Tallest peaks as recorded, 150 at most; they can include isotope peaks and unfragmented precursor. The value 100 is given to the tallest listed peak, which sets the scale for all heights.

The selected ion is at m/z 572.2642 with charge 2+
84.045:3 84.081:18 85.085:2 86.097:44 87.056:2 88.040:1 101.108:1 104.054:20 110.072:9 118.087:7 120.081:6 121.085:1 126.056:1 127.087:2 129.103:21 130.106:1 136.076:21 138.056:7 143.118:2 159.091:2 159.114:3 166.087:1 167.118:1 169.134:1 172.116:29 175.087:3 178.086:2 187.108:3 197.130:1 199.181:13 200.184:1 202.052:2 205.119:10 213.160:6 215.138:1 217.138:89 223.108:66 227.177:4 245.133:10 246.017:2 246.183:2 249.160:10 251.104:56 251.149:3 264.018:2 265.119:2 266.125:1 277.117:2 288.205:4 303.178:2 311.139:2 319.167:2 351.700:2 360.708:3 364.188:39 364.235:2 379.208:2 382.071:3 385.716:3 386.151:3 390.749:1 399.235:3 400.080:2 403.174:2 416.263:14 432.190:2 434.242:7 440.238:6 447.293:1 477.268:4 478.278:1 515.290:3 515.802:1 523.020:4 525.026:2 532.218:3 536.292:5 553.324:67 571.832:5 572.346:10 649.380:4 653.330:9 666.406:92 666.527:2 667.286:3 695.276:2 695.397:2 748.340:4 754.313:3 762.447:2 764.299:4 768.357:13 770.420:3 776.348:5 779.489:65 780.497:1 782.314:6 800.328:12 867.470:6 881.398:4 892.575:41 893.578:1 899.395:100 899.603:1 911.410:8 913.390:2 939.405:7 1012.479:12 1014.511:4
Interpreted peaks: 118.087 -> y1; 205.119 -> y2; 653.330 -> y5; 768.357 -> y6; 899.395 -> y7; 1012.479 -> y8; 245.133 -> b2; 776.348 -> b6; 939.405 -> b7; 187.108 -> y2-H2O; 881.398 -> y7-H2O; 217.138 -> a2; 911.410 -> a7; 532.218 -> internal MDRE; 84.045 -> imm E-H2O; 86.097 -> imm L/I; 88.040 -> imm D; 104.054 -> imm M; 136.076 -> imm Y
Sequence: MIMDREYSV (0.99)
Mods: none; Chemical formula: C48H78N12O16S2; Cleavages seen: 7 of 8; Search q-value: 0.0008; Protein's organism: Homo sapiens

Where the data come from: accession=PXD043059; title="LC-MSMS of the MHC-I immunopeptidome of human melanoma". Organism: Homo sapiens. The sample: extract: MHC class I immunoprecipitated peptides. No protease was added before measurement. For these measurements the instrument was orbitrap.